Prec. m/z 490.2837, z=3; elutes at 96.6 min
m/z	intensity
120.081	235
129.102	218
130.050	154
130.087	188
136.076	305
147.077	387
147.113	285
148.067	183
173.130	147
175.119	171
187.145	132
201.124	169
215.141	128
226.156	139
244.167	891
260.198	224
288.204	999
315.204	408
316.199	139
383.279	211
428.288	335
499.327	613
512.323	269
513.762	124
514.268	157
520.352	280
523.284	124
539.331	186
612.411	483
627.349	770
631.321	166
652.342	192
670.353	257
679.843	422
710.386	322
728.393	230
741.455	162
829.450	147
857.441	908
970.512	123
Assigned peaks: y1 = 147.113 | y2 = 244.167 | y3 = 315.204 | y4 = 428.288 | y5 = 499.327 | y6 = 612.411 | y7 = 741.455 | b3 = 383.279 | b4 = 512.323 | b5 = 627.349 | b6 = 728.393 | b7 = 857.441 | y1-H2O = 129.102 | y1-NH3 = 130.087 | y2-H2O = 226.156 | b6-H2O = 710.386 | a7 = 829.450
Suggested sequence: RLLEDTEIALAPK
Estimated confidence: 99%
Calculated monoisotopic mass: 1467.8297 Da
Backbone bonds with an ion: 10 of 12
Protein: Glycine--tRNA ligase (gars-1, Q10039)
Residues: 113-125
Taxon: Caenorhabditis elegans
Precursor neutral mass: 1467.829 Da

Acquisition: The sample was sourced from Caenorhabditis elegans. Conditions of this sample: material: whole body; genotype: wild type; treatment: Escherichia coli OP50 (control); time: 12 h post L4 (young adult); medium: peptone-free medium plates. Proteins were subjected to digestion with trypsin. Instrument: Orbitrap Fusion Lumos (fragmentation by HCD).